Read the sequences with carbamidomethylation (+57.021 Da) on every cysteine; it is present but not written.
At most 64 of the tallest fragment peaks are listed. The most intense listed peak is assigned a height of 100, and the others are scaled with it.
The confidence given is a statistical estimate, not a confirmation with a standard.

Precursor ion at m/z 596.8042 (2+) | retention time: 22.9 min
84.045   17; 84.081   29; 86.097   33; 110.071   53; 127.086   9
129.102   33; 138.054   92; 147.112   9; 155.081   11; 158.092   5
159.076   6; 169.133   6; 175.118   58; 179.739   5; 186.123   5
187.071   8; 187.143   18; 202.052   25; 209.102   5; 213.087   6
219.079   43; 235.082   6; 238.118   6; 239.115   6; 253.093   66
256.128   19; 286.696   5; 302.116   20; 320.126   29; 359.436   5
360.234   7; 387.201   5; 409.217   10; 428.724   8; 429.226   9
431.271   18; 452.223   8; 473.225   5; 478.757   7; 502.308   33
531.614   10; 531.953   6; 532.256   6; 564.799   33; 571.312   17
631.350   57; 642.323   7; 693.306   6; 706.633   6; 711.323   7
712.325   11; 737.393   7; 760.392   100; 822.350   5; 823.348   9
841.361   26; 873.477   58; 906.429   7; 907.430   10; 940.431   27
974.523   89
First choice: AM(+15.99)TLEEAAGKR
Probability correct: 99%
Modifications: oxidation on M2; Theoretical neutral mass: 1191.5918 Da; Source protein: NAD-dependent epimerase/dehydratase domain-containing protein (MEDL_32712, A0A8S3SEA7); Position in protein: 245-255; Taxon: Mytilus edulis; Order not fixed by the main ion series: A1-M2, G9-K10
Explained peaks: Imm-E-H2O 84.045, Imm-K-NH3 84.081, Imm-L/I 86.097, b2-CH4SO 155.081, y1-NH3 158.092, y1 175.118, internal-GK 186.123, b2 219.079, b3-CH4SO 256.128, b3-H2O 302.116, b3 320.126, y3 360.234, y8-NH3++ 428.724, y4 431.271, internal-TLEE 473.225, y9-H2O++ 478.757, y5 502.308, precursor-CH4SO++ 564.799, y6 631.350, y7 760.392, y8 873.477, y9 974.523

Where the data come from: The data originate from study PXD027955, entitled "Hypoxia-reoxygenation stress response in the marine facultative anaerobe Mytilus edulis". organism=Mytilus edulis. Enzyme: trypsin. Instrument used: Q Exactive.